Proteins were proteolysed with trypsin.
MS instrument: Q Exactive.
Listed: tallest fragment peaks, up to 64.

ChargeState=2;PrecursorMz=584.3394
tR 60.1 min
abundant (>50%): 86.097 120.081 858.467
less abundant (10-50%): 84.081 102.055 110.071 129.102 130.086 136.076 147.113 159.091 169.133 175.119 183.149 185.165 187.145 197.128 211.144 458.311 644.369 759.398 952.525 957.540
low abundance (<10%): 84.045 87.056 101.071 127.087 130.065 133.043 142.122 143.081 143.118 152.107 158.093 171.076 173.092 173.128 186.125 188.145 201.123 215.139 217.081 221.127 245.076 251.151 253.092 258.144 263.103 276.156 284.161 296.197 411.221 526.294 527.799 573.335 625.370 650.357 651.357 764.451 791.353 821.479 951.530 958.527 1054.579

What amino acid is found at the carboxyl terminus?
It is arginine (R).

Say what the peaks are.
Imm-L/I (86.097), y1-NH3 (158.093), y1 (175.119), a2 (183.149), b2 (211.144), int PVV (296.197), int PVVD (411.221), y4 (458.311), y10²⁺ (527.799), y5 (573.335), y6 (644.369), y7 (759.398), y8 (858.467), y9 (957.540), y10 (1054.579)

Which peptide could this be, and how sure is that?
{"IPVVDADIVAR": "99%"}